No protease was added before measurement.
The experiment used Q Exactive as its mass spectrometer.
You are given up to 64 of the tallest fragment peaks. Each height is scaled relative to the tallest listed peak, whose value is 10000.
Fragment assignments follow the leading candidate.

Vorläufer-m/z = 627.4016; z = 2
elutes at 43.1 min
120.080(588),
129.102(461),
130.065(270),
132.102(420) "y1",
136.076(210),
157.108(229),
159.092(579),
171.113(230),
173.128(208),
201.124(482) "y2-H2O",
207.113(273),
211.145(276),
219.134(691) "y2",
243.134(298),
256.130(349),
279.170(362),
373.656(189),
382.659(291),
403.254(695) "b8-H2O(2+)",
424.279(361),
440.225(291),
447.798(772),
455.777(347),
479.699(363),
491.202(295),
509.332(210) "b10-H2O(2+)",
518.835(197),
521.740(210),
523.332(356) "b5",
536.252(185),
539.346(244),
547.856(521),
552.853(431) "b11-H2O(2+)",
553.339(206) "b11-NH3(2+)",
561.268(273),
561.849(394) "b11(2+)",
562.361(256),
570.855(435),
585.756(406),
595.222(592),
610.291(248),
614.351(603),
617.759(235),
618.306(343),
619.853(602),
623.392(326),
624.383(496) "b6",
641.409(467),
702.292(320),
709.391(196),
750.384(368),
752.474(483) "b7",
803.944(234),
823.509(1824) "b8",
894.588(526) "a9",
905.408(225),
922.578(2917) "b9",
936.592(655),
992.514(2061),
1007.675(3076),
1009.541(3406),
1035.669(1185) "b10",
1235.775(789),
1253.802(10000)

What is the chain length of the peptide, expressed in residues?
Peptide length = 12 residues.

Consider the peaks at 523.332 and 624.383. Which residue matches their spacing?
Taking the difference yields 101.051, in agreement with threonine (T), residue mass 101.048.

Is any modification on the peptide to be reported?
Modifications to report: none.

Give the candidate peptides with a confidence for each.
1) RPVGLTKAVLSL (prob. 99%)

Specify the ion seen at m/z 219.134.
For m/z 219.134, the assignment is y2: the last 2 residues (SL), charge 1+.